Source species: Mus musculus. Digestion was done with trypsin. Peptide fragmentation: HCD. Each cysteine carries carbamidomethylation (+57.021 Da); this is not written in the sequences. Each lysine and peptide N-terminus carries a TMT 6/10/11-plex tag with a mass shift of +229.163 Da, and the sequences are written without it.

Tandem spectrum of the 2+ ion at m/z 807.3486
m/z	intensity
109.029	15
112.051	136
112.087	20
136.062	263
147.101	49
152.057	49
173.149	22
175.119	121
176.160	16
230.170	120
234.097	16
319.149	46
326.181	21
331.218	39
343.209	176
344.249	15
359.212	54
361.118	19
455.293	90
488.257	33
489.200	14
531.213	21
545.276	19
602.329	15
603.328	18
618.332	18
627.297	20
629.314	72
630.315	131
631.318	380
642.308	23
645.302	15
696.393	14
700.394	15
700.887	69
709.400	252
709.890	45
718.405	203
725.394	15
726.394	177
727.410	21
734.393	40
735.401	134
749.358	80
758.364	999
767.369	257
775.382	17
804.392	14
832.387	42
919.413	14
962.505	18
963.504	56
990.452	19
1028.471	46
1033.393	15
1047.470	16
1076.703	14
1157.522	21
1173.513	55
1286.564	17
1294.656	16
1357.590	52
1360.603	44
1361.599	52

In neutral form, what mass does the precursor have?
1612.683 Da, calculated as (m/z − 1.00728) × 2.

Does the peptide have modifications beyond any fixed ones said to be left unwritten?
Yes. What should be reported: phosphorylation on S11.

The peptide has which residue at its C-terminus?
Arginine, symbol R.

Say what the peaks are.
y1 +R 175.12, y3 +PA 343.21, b1 +E 359.21, b2 +E 488.26, b3 +G 545.28, b6 +TGE 832.39, b7 +S 919.41, b8 +A 990.45, b9 +G 1047.47, y3-NH3 326.18, y12-H3PO4 1028.47, y13-H3PO4 1157.52, b11-H3PO4 1173.51, a1 331.22, a6 804.39, precursor-H3PO4++ 758.36, R-NH3 immonium 112.09, intact tag 230.17

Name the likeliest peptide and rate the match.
{"EEGTGESAGGS[Phospho]PAR": "90%"}

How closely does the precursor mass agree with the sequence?
Calc. m/z 807.3539, error -6.6 ppm.

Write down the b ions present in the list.
b1, b2, b3, b6, b7, b8 and b9.